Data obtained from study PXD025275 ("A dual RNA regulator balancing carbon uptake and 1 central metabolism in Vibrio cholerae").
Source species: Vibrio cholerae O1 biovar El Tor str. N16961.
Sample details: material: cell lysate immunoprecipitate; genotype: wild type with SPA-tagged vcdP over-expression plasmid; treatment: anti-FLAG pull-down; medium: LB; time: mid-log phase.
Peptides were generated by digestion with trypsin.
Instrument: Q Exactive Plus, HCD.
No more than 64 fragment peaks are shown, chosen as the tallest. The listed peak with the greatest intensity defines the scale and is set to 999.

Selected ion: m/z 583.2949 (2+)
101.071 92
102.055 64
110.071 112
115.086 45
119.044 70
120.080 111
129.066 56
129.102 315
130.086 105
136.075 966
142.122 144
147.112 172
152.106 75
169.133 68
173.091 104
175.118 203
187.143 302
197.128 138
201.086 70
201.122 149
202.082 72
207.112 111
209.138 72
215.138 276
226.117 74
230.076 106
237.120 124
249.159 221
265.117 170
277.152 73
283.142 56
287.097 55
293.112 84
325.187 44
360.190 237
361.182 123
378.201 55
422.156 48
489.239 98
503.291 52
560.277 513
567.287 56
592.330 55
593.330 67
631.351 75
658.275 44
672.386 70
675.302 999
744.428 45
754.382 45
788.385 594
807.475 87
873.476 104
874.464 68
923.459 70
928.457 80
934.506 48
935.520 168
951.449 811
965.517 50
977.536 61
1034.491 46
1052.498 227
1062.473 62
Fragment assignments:
  175.118 y1 +R
  361.182 y3 +GE
  489.239 y4 +Q
  560.277 y5 +A
  675.302 y6 +D
  788.385 y7 +L
  951.449 y8 +Y
  1052.498 y9 +T
  215.138 b2 +LT
  378.201 b3 +Y
  658.275 y6-NH3
  1034.491 y9-H2O
  197.128 b2-H2O
  360.190 b3-H2O
  187.143 a2
  249.159 int YL-CO
  265.117 int TY
  277.152 int YL
  101.071 Imm-Q
  102.055 Imm-E
  136.075 Imm-Y
Peptide: LTYLDAQGER
Posterior probability: 99%
Not ruled out: none
Elemental formula: C50H80N14O18 | Mass error: -1.9 ppm | Matched intensity: 63% | Cleavages seen: 8 of 9 | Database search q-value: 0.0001 | Precursor neutral mass: 1164.575 Da